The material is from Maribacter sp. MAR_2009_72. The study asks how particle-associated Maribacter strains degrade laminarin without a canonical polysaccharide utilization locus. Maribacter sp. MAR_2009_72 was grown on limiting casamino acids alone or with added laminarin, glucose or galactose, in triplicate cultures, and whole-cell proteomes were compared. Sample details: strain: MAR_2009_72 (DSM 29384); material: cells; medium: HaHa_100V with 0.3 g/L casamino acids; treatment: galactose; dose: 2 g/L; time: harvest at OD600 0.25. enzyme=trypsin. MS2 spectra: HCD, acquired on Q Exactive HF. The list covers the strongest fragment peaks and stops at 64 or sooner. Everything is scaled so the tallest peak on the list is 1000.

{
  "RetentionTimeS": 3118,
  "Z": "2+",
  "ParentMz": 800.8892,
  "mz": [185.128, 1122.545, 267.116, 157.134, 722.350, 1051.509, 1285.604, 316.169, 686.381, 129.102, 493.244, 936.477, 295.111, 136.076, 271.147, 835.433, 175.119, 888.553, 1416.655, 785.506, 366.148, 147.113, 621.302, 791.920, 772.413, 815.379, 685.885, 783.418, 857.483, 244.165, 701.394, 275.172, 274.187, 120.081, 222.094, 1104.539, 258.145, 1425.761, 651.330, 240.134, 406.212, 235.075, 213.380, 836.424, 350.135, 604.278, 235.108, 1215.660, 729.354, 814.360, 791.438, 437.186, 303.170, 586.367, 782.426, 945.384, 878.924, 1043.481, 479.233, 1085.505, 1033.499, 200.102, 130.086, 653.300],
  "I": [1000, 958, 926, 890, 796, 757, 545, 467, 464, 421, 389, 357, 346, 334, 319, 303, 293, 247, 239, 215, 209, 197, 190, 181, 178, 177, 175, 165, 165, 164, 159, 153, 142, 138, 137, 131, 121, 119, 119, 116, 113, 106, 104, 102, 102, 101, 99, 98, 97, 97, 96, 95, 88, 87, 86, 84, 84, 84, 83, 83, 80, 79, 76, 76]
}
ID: AIMYADTITQSMQK - confident, 99%
Precursor mass error: +0.1 ppm; Backbone bonds with an ion: 12 of 13; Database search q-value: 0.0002
Identified fragments:
129.10  y1-H2O
130.09  y1-NH3
136.08  Y immonium
147.11  y1
157.13  a2
185.13  b2
235.11  internal YA
258.15  y2-NH3
267.12  internal MY-CO
275.17  y2
295.11  internal MY
316.17  b3
350.14  internal YAD
366.15  internal MYA
406.21  y3
479.23  b4
493.24  y4
604.28  y5-NH3
621.30  y5
722.35  y6
835.43  y7
936.48  y8
1033.50  y9-H2O
1051.51  y9
1104.54  y10-H2O
1122.55  y10
1285.60  y11
1416.66  y12